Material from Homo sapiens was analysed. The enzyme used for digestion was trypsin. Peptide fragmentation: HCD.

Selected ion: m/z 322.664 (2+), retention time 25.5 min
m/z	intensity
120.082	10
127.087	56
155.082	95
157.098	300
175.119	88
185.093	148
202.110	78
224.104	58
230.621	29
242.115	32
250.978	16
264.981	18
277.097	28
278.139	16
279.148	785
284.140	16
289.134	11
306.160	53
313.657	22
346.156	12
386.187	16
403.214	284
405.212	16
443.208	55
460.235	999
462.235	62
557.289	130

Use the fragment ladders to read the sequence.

For the precursor at m/z 322.664 in charge state 2+, the neutral mass is 643.313 Da.

Reading the y ions from the C-terminus, with water plus a proton (19.018) as the start:
y1 175.119: +156.101 = R
y2 306.160: +131.041 = M
y3 403.214: +97.054 = P
y4 460.235: +57.021 = G
y5 557.289: +97.054 = P
How far from the last y ion to MH+? 87.03 = S

Take a proton (1.007) as the start and read the b series from the N-terminus:
b2 185.093: +184.086 = a mass that would fit P + S
b3 242.115: +57.022 = G
Remaining mass between the last b ion and MH+ - H2O: 384.20 = a gap of unknown composition

Matched to SPGPMR, 643.311 Da calc.

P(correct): 0.99
Labelled peaks:
175.119 → y1
306.160 → y2
403.214 → y3
460.235 → y4
230.621 → y4++
557.289 → y5
279.148 → y5++
185.093 → b2
242.115 → b3
289.134 → y2-NH3
386.187 → y3-NH3
443.208 → y4-NH3
224.104 → b3-H2O
157.098 → a2
313.657 → p-H2O++
127.087 → int PG-CO
155.082 → int PG